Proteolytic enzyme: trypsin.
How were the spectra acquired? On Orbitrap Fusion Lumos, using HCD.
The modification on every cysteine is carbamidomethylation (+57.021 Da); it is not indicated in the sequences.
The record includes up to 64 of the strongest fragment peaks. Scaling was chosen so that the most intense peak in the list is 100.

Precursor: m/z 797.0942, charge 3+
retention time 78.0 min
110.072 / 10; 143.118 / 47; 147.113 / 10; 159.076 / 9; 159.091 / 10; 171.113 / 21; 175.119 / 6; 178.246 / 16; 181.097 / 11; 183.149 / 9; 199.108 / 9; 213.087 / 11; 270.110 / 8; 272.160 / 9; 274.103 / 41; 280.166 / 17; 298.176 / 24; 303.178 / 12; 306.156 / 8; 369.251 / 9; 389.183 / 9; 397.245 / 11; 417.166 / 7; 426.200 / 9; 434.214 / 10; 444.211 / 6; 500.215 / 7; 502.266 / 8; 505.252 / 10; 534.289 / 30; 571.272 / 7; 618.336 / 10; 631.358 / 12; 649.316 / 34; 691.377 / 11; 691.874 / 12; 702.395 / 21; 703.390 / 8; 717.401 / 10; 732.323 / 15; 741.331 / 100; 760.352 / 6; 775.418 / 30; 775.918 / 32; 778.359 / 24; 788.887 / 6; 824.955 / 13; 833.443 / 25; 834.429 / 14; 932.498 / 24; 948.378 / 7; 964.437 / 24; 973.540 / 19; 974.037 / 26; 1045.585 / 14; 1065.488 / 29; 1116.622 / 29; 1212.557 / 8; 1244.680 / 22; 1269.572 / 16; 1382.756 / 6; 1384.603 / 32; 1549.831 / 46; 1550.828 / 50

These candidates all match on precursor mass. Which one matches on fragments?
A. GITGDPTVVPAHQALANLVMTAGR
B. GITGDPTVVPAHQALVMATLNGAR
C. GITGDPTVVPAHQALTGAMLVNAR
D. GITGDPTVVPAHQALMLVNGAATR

Option B, GITGDPTVVPAHQALVMATLNGAR. Matched b and y ion counts: 14 for A, 16 for B, 14 for C and 13 for D.

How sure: secure, 99%
Peak labels: 175.12 (y1) | 303.18 (y3) | 631.36 (y6) | 702.40 (y7) | 932.50 (y9) | 1045.59 (y10) | 1116.62 (y11) | 1244.68 (y12) | 691.38 (y13++) | 1549.83 (y15) | 775.42 (y15++) | 824.96 (y16++) | 973.54 (y19++) | 171.11 (b2) | 272.16 (b3) | 444.21 (b5) | 426.20 (b5-H2O) | 143.12 (a2) | 270.11 (int. GDP) | 274.10 (int. TGD) | 280.17 (int. PTV-H2O) | 298.18 (int. PTV) | 306.16 (int. PAH) | 397.25 (int. PTVV) | 434.21 (int. PAHQ) | 505.25 (int. PAHQA) | 618.34 (int. PAHQAL) | 110.07 (Imm-H) | 691.87 (y13++ isotope) | 775.92 (y15++ isotope) | 974.04 (y19++ isotope) | 1550.83 (y15 isotope)